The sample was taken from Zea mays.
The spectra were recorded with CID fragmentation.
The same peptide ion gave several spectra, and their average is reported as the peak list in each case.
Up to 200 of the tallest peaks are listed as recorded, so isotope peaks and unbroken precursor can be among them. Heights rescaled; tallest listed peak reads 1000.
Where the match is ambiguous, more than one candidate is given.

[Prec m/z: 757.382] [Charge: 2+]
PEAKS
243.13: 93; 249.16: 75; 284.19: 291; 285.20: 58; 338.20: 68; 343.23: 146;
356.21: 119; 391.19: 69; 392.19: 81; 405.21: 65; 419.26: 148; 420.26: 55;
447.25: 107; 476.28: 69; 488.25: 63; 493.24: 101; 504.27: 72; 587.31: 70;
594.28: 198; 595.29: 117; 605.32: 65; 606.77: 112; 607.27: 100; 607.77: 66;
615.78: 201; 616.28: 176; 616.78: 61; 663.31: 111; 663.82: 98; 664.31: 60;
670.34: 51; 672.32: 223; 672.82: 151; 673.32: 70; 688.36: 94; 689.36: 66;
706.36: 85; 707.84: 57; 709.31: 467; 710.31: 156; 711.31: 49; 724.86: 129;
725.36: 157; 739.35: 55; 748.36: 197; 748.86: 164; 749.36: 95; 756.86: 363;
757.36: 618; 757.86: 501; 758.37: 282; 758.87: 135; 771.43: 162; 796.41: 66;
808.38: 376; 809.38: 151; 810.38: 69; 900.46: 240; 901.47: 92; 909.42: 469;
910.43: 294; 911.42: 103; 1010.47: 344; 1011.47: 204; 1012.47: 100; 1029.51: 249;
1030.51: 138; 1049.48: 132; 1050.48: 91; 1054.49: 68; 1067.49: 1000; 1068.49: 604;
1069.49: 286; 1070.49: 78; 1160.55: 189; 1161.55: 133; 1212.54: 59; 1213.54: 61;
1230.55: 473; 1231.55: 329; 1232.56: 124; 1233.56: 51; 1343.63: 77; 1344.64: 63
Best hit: VALYGTTVDTTNMK
ID confidence: 0.99
Intensity explained: 80%; Bonds covered: 11 of 13; Order not fixed by the main ion series: N12-K14
Peak identities:
mz,ion
284.19,b_3
285.20,b_3 isotope
392.19,y_3
405.21,ALYG internal
419.26,a_4
420.26,a_4 isotope
447.25,b_4
476.28,a_5
493.24,y_4
504.27,b_5
587.31,b_6-H2O
594.28,y_5
595.29,y_5 isotope
605.32,b_6
606.77,y_11-H2O 2+
607.27,y_11-H2O 2+ isotope
607.77,y_11-H2O 2+ 2nd isotope
615.78,y_11 2+
616.28,y_11 2+ isotope
616.78,y_11 2+ 2nd isotope
663.31,y_12-H2O 2+
663.82,y_12-H2O 2+ isotope
664.31,y_12-H2O 2+ 2nd isotope
672.32,y_12 2+
672.82,y_12 2+ isotope
673.32,y_12 2+ 2nd isotope
688.36,b_7-H2O
689.36,b_7-H2O isotope
707.84,y_13 2+
709.31,y_6
710.31,y_6 isotope
711.31,y_6 2nd isotope
748.36,prec-H2O 2+
748.86,prec-H2O 2+ isotope
749.36,prec-H2O 2+ 2nd isotope
757.36,prec 2+
757.86,prec 2+ isotope
758.37,prec 2+ 2nd isotope
758.87,prec 2+ 3rd isotope
808.38,y_7
809.38,y_7 isotope
810.38,y_7 2nd isotope
909.42,y_8
910.43,y_8 isotope
911.42,y_8 2nd isotope
1010.47,y_9
1011.47,y_9 isotope
1012.47,y_9 2nd isotope
1049.48,y_10-H2O
1050.48,y_10-H2O isotope
1067.49,y_10
1068.49,y_10 isotope
1069.49,y_10 2nd isotope
1070.49,y_10 3rd isotope
1212.54,y_11-H2O
1213.54,y_11-H2O isotope
1230.55,y_11
1231.55,y_11 isotope
1232.56,y_11 2nd isotope
1233.56,y_11 3rd isotope
1343.63,y_12
1344.64,y_12 isotope